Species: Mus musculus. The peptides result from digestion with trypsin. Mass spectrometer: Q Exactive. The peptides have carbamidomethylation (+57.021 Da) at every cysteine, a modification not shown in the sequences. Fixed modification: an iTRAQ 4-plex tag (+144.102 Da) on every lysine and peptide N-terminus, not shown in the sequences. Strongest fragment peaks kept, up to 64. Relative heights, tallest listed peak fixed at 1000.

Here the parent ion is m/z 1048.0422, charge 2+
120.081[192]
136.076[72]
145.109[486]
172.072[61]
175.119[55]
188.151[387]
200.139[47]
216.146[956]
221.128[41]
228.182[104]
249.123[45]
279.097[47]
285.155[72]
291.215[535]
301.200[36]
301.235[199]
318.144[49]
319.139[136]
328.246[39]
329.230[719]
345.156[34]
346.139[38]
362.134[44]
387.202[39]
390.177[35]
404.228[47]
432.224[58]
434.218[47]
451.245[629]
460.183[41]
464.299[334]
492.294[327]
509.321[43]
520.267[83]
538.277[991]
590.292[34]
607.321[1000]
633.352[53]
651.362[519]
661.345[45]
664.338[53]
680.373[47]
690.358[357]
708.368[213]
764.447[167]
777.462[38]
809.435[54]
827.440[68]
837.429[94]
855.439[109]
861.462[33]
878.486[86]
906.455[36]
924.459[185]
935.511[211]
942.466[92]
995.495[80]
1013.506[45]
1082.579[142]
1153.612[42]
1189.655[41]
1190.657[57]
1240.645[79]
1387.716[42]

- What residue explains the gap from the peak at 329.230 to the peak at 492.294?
  Between the peaks lies a gap of 163.064, matching tyrosine (Y), for which the residue mass is 163.063.

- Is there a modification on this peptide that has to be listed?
  No, none.

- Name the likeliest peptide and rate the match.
  ALYDTFSAFGNILSCK
How sure: 0.99

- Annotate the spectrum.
  120.081 -> imm F, 136.076 -> imm Y, 145.109 -> cleaved tag, 172.072 -> int GN, 188.151 -> a1, 216.146 -> b1, 221.128 -> int TF-CO, 249.123 -> int TF, 279.097 -> int YD, 285.155 -> int GNI, 291.215 -> y1, 301.235 -> a2, 319.139 -> int FGN, 329.230 -> b2, 390.177 -> int AFGN, 432.224 -> int FGNI, 434.218 -> y2-NH3, 451.245 -> y2, 464.299 -> a3, 492.294 -> b3, 520.267 -> y3-H2O, 538.277 -> y3, 607.321 -> b4, 633.352 -> y4-H2O, 651.362 -> y4, 680.373 -> a5, 690.358 -> b5-H2O, 708.368 -> b5, 764.447 -> y5, 827.440 -> a6, 837.429 -> b6-H2O, 855.439 -> b6, 861.462 -> y6-NH3, 878.486 -> y6, 924.459 -> b7-H2O, 935.511 -> y7, 942.466 -> b7, 995.495 -> b8-H2O, 1013.506 -> b8, 1082.579 -> y8, 1153.612 -> y9, 1240.645 -> y10, 1387.716 -> y11

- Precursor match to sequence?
  The calculated m/z comes out at 1048.0423, for an error of 0.0 ppm.

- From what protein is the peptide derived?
  Polyadenylate-binding protein 1 (Pabpc1, P29341), residues 114 to 129; number of other genes with the same peptide: 3.

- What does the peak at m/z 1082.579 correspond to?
  The ion y8 gives the peak at m/z 1082.579; it corresponds to the last 8 residues (FGNILSCK), charge 1+.